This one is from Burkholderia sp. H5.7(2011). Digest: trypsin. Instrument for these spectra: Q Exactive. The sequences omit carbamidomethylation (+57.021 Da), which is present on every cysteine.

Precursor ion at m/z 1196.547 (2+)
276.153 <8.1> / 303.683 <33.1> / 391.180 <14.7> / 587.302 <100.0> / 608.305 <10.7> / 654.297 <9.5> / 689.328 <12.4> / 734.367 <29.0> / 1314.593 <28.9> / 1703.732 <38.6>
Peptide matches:
- ATIANM(+15.99)APEYGATM(+15.99)GFFPVDEK [90%]
Mods: oxidation on M6 and oxidation on M14 | Intensity explained: 81% | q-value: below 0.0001 | Order not shown by the fragments: A1-A7, P8-Y10, G11-F16, P18-V19, E21-K22
Peak labels:
587.302: y5+
1703.732: y15+
734.367: y6+
1314.593: y12+
391.180: y3+
689.328: b7+
276.153: y2+